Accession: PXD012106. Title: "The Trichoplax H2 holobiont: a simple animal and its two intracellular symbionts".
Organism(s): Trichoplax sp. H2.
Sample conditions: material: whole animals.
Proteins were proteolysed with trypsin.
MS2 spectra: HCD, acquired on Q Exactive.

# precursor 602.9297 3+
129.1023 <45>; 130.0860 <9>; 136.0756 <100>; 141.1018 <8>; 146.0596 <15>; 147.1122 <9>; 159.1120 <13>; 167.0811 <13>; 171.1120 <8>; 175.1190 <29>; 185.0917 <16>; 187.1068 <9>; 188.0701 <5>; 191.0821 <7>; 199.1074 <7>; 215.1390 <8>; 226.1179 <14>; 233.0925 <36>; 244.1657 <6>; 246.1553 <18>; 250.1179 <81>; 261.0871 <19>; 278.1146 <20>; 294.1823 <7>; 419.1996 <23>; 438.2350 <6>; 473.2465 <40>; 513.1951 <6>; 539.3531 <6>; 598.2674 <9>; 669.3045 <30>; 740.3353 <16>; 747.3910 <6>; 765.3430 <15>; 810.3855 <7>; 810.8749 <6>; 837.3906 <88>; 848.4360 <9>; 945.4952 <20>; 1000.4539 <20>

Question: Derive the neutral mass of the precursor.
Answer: 1805.767 Da, calculated as (m/z − 1.00728) × 3.

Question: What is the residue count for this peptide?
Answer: 16 residues long.

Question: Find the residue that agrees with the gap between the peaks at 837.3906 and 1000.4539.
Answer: The interval measures 163.0633 and matches tyrosine (Y), residue mass 163.0633.

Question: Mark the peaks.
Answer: 129.1023 [y1-H2O+] | 130.0860 [y1-NH3+] | 136.0756 [Y immonium] | 147.1122 [y1+] | 250.1179 [a2+] | 261.0871 [b2-NH3+] | 278.1146 [b2+] | 294.1823 [y2+] | 419.1996 [y8++] | 438.2350 [y4+] | 598.2674 [y5+] | 669.3045 [y6+] | 740.3353 [y7+] | 765.3430 [y14++] | 837.3906 [y8+] | 1000.4539 [y9+]

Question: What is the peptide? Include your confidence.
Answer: NYDGDNKYPAAC[Carbamidomethyl]GSFK
Match confidence: 0.99

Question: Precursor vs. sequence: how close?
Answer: The m/z calculates to 602.9299, so the error is -0.3 ppm.

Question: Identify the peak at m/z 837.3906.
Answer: m/z: 837.3906 | Ion: y8+ | Description: the last 8 residues (PAACGSFK), charge 1+